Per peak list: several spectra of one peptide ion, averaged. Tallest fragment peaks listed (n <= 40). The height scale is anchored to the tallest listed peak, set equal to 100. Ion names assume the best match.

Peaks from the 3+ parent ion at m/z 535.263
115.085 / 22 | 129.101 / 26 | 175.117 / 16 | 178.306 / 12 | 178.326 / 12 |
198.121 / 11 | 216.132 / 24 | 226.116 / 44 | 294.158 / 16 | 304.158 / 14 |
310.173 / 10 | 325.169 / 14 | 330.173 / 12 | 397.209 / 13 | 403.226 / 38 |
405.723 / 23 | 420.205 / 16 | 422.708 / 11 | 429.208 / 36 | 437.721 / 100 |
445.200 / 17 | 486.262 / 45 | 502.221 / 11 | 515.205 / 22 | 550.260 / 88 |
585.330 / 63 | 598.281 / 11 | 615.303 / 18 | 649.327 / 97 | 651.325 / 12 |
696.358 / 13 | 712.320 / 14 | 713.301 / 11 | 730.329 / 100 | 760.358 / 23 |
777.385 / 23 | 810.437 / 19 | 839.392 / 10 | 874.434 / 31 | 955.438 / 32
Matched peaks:
175.117 → y1
304.158 → y2
403.226 → y3
550.260 → y4
649.327 → y5
325.169 → y5(2+)
777.385 → y6
874.434 → y7
437.721 → y7(2+)
216.132 → b2
330.173 → b3
445.200 → b4
502.221 → b5
615.303 → b6
730.329 → b7
955.438 → b9
486.262 → y4-64
585.330 → y5-64
760.358 → y6-17
810.437 → y7-64
405.723 → y7-64(2+)
429.208 → y7-17(2+)
198.121 → b2-18
598.281 → b6-17
712.320 → b7-18
713.301 → b7-17
226.116 → internal-PQ
Best hit: SKNN(+0.98)GIDPQVM(+15.99)VER, 0.95
Formula: C65H110N20O25S
Organism: Escherichia coli
Order not shown by the fragments: S1-K2

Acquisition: Organism(s): Escherichia coli. MS/MS fragmentation: HCD.